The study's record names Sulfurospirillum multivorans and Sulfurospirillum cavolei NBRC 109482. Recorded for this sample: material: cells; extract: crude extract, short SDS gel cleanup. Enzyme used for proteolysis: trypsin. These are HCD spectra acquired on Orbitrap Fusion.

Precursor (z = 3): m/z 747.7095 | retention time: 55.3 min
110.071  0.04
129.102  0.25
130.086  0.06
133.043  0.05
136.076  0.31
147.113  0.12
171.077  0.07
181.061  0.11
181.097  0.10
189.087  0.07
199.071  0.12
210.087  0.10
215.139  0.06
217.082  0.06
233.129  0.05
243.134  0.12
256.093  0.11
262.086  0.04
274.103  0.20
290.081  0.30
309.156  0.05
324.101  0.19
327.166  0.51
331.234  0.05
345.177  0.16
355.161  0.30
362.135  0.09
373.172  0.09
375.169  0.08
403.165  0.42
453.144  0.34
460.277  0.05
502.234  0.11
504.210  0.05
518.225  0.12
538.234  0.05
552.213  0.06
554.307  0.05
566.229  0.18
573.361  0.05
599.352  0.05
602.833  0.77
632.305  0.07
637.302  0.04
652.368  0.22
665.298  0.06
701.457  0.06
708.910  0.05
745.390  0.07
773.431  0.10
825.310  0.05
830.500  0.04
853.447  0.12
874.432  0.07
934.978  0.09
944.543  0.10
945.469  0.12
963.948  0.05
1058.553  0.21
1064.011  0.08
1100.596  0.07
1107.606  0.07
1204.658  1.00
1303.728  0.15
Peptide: ESGVYC[Carbamidomethyl]EIVPYNEKIEAIK
Certainty: 0.99
Competing matches: none
Mods: carbamidomethylation on C6
Molecular formula: C100H157N23O33S
Calculated monoisotopic mass: 2240.1035 Da
Precursor mass error: +1.4 ppm
Organism: Sulfurospirillum multivorans
Neutral mass: 2240.107 Da
Residues the ladder does not order: E1-S2, A17-I18
Peak identities: 129.102 = y1-18, 130.086 = y1-17, 133.043 = imm. C(cam), 136.076 = imm. Y, 147.113 = y1, 189.087 = a2, 199.071 = b2-18, 215.139 = int EI-28, 217.082 = b2, 243.134 = int EI, 256.093 = b3-18, 262.086 = int C[Carbamidomethyl]E-28, 274.103 = b3, 290.081 = int C[Carbamidomethyl]E, 324.101 = int YC[Carbamidomethyl], 331.234 = y3, 345.177 = a4, 355.161 = b4-18, 373.172 = b4, 375.169 = int PYN, 403.165 = int C[Carbamidomethyl]EI, 453.144 = int YC[Carbamidomethyl]E, 460.277 = y4, 502.234 = int C[Carbamidomethyl]EIV, 504.210 = int PYNE, 518.225 = b5-18, 552.213 = int VYC[Carbamidomethyl]E, 554.307 = y9^2, 566.229 = int YC[Carbamidomethyl]EI, 573.361 = y5, 602.833 = y10^2, 632.305 = int PYNEK, 652.368 = y11^2, 701.457 = y6, 708.910 = y12^2, 745.390 = int PYNEKI, 773.431 = y13^2, 825.310 = b7, 830.500 = y7, 853.447 = y14^2, 934.978 = y15^2, 944.543 = y8, 1107.606 = y9, 1204.658 = y10, 1303.728 = y11